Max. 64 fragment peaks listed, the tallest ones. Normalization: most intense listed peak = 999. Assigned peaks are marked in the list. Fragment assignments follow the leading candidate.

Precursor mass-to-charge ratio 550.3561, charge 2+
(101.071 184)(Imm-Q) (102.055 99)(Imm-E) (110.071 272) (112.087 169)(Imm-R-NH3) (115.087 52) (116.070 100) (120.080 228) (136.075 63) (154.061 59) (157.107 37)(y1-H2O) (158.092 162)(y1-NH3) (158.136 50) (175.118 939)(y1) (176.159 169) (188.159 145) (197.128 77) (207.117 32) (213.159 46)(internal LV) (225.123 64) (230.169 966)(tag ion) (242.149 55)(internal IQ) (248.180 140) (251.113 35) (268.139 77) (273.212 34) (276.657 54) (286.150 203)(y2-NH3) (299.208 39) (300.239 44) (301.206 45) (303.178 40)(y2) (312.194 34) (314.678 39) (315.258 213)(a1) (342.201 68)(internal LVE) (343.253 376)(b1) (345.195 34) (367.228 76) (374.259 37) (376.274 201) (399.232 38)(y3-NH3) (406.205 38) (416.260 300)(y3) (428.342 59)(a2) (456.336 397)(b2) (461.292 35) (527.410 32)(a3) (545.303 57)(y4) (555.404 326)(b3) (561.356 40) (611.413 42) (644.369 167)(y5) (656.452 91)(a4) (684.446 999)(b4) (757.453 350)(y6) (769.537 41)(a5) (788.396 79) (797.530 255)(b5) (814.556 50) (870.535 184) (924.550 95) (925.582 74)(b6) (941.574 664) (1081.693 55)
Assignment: (tmt)-LLVEIQR
Certainty: 99%
Calculated monoisotopic mass: 1098.6964 Da; Cleavages seen: 6 of 6; Protein: AAA+ ATPase domain-containing protein (NEMVEDRAFT_v1g245829, A7SK91); Position in protein: 2918-2924; Observed mass: 1098.698 Da; Stretches of unproven order: none

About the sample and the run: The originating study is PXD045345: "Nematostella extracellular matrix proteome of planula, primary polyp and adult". The material is from Nematostella vectensis. Sample conditions: material: decellularized mesoglea (extracellular matrix). The protease here was trypsin. The peptides were measured on Q Exactive.